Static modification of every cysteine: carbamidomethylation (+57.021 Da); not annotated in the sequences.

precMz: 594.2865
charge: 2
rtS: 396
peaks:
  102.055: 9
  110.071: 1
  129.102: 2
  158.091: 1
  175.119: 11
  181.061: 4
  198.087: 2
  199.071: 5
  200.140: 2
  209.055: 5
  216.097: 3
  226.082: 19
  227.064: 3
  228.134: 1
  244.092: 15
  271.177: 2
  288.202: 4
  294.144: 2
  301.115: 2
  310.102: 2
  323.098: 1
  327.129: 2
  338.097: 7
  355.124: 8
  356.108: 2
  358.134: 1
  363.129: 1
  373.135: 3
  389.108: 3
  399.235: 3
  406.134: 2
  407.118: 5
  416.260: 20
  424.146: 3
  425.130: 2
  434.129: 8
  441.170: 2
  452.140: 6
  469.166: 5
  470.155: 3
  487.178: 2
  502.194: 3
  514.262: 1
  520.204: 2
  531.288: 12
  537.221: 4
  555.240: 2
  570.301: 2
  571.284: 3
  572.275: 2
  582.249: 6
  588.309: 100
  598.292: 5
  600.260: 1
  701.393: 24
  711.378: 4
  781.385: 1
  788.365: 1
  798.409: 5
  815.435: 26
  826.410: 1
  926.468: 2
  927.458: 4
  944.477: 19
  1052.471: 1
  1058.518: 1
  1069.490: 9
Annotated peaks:
102.055 → a1
158.091 → y1-NH3
175.119 → y1
200.140 → internal NI-CO
216.097 → a2
226.082 → b2-H2O
227.064 → b2-NH3
228.134 → internal NI
244.092 → b2
271.177 → y2-NH3
288.202 → y2
301.115 → internal GDQ
355.124 → b3-H2O
356.108 → b3-NH3
358.134 → internal NEN
373.135 → b3
399.235 → y3-NH3
416.260 → y3
469.166 → b4-H2O
470.155 → b4-NH3
487.178 → b4
514.262 → y4-NH3
531.288 → y4
570.301 → y5-H2O
571.284 → y5-NH3
582.249 → b5-H2O
588.309 → y5
600.260 → b5
701.393 → y6
798.409 → y7-NH3
815.435 → y7
926.468 → y8-H2O
927.458 → y8-NH3
944.477 → y8
1058.518 → y9
Sequence: ENENIGDQLR (confidence 99%)
PTMs: none
Molecular formula: C47H78N16O20
Theoretical neutral mass: 1186.5578 Da
Precursor mass error: +0.5 ppm
Intensity explained: 76%
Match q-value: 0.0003
Stretches of unproven order: none

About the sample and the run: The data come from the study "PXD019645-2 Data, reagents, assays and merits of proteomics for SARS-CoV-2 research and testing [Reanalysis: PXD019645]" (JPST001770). Proteins were cut into peptides with trypsin. MS used: Orbitrap Fusion Lumos.